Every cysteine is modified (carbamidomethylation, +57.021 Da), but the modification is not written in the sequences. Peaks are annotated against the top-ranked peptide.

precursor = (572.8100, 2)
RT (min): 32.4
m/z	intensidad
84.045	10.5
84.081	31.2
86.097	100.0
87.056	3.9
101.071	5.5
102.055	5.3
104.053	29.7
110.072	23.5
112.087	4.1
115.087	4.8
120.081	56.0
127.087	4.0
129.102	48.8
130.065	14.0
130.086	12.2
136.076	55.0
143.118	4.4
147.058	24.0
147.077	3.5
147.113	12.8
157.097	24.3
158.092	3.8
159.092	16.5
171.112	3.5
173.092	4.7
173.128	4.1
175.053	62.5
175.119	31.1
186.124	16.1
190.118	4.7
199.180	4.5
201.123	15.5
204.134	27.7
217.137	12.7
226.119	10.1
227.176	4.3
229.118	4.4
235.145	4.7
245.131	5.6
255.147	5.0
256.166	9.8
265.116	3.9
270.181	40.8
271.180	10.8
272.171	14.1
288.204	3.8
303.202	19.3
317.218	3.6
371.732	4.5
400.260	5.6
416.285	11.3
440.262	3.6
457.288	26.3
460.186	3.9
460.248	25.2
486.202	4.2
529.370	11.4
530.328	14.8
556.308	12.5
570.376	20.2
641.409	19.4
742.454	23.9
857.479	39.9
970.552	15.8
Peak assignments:
ion	m/z
K-NH3 immonium	84.08
L/I immonium	86.10
M immonium	104.05
R-NH3 immonium	112.09
int LG-CO	143.12
a1	147.06
y1-NH3	158.09
int LG	171.11
int TA	173.09
b1	175.05
y1	175.12
int GK	186.12
int LD-CO	201.12
int LD	229.12
y2-NH3	255.15
y2	272.17
y7^2+	371.73
y4-NH3	440.26
y4	457.29
b4-H2O	486.20
y5	570.38
y6	641.41
y7	742.45
y8	857.48
Candidates, best first:
* (carb)-MLDTALGKPR (confidence 0.99)
Chemical formula: C48H85N15O15S | Precursor error: -1.4 ppm | Intensity explained: 46% | Bonds covered: 8 of 9 | Protein match: NudC domain-containing protein 1 (NUDCD1, Q96RS6) | Taxon: Homo sapiens | Stretches of unproven order: G7-K8

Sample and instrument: The sample is from Homo sapiens. The sample: material: lung tissue; clinical group: lung squamous cell carcinoma tumor; method: label-free LC-MS/MS, Q Exactive, basic reversed-phase fractionation; fraction: bRPLC fraction 10. Fragmentation technique: HCD.